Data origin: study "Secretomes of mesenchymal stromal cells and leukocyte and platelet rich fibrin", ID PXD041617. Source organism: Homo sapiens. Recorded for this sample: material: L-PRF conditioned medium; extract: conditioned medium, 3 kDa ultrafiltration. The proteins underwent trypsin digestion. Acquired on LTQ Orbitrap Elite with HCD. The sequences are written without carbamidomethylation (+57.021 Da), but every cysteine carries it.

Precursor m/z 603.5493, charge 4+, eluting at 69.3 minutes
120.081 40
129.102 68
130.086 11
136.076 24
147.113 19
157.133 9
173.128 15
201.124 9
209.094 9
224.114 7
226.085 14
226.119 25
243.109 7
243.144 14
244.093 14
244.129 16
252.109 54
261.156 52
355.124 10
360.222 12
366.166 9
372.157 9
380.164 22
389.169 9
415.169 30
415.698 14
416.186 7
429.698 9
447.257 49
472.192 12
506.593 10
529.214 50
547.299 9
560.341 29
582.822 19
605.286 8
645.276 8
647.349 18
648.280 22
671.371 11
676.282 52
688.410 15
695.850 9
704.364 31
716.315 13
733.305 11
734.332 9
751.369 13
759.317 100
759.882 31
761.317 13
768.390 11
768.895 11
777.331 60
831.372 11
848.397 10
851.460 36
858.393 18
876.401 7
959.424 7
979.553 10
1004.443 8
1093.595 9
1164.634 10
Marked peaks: y1 = 147.113 | y2 = 261.156 | y3 = 360.222 | y4 = 447.257 | y5 = 560.341 | y7 = 851.460 | y8 = 979.553 | y9 = 1093.595 | y9++ = 547.299 | y10 = 1164.634 | y10++ = 582.822 | y11++ = 647.349 | y12++ = 704.364 | y13++ = 768.390 | b2 = 252.109 | b3 = 415.169 | b4 = 472.192 | b5 = 529.214 | b6 = 676.282 | b7 = 777.331 | b7++ = 389.169 | b8 = 876.401 | b9 = 1004.443 | y1-H2O = 129.102 | y1-NH3 = 130.086 | y2-H2O = 243.144 | y2-NH3 = 244.129 | y6-NH3 = 671.371 | y12-NH3++ = 695.850 | y13-NH3++ = 759.882 | b7-H2O = 759.317 | b7-H2O++ = 380.164 | b8-H2O = 858.393 | b8-H2O++ = 429.698 | a2 = 224.114 | int. TV-CO = 173.128 | int. TV = 201.124 | int. QN = 243.109 | int. NE = 244.093 | Imm-F = 120.081 | Imm-Y = 136.076 | y13++ 13C = 768.895
Proposed sequence: [+43.0058]-AHYGGFTVQNEANKYQISVNK (prob. 90%)
PTMs: carbamylation on the N-terminus
Elemental formula: C106H159N31O34
Intensity explained: 80%
From protein: Fibrinogen beta chain (FGB, P02675)
Species: Homo sapiens